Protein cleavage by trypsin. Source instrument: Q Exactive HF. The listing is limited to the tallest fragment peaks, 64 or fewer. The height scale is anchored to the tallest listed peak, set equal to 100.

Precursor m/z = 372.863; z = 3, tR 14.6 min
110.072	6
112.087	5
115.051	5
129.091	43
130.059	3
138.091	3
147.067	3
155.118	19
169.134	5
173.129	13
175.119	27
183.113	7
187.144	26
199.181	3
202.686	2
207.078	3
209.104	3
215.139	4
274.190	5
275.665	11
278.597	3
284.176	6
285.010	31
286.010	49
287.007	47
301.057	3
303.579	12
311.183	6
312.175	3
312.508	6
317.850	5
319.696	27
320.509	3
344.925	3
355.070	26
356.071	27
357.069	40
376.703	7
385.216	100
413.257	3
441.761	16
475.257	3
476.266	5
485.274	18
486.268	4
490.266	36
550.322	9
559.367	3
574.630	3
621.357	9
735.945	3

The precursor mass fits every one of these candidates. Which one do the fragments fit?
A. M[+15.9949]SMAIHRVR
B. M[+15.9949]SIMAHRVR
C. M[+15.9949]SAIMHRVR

B fits best.

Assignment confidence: firm, 99%
Explained peaks: 110.07 = imm(H); 112.09 = imm(R-NH3); 175.12 = y1; 207.08 = a2; 274.19 = y2; 275.67 = y4-NH3²⁺; 284.18 = y4²⁺; 311.18 = y5-NH3²⁺; 319.70 = y5²⁺; 376.70 = y6-NH3²⁺; 385.22 = y6²⁺; 413.26 = y3-NH3; 441.76 = y7²⁺; 476.27 = y8-H2O²⁺; 485.27 = y8²⁺; 550.32 = y4-NH3; 621.36 = y5-NH3